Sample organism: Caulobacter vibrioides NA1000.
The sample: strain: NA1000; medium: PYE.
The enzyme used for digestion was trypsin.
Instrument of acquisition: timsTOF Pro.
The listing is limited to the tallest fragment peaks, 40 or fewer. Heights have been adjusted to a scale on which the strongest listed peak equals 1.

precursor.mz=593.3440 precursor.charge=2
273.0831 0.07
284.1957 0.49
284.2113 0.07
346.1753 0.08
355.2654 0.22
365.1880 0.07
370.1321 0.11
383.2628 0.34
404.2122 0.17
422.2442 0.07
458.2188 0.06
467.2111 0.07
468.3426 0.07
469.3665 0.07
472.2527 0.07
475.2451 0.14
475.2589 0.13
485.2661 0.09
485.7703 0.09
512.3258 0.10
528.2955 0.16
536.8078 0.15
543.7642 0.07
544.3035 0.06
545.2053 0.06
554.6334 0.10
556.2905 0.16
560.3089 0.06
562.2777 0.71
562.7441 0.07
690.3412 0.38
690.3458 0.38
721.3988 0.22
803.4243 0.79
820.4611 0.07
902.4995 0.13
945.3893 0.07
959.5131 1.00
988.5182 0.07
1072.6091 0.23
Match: ILGVLQSAGEAK [0.99]
Precursor error: -2.6 ppm
Explained intensity: 63%
Backbone bonds with an ion: 8 of 11
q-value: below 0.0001
From protein: Conserved hypothetical secreted protein (CCNA_03780, A0A0H3CD68)
Protein positions: 232-243
Taxon: Caulobacter vibrioides
Order taken from the database: G9-K12
Annotation:
273.0831 0.07 ?
284.1957 0.49 b3
284.2113 0.07 ?
346.1753 0.08 ?
355.2654 0.22 ?
365.1880 0.07 ?
370.1321 0.11 ?
383.2628 0.34 b4
404.2122 0.17 y4
422.2442 0.07 ?
458.2188 0.06 y5-NH3
467.2111 0.07 ?
468.3426 0.07 ?
469.3665 0.07 ?
472.2527 0.07 ?
475.2451 0.14 y5
475.2589 0.13 ?
485.2661 0.09 ?
485.7703 0.09 ?
512.3258 0.10 ?
528.2955 0.16 y11-NH3^2
536.8078 0.15 y11^2
543.7642 0.07 ?
544.3035 0.06 ?
545.2053 0.06 ?
554.6334 0.10 ?
556.2905 0.16 ?
560.3089 0.06 ?
562.2777 0.71 y6
562.7441 0.07 ?
690.3412 0.38 y7
690.3458 0.38 ?
721.3988 0.22 ?
803.4243 0.79 y8
820.4611 0.07 ?
902.4995 0.13 y9
945.3893 0.07 ?
959.5131 1.00 y10
988.5182 0.07 ?
1072.6091 0.23 y11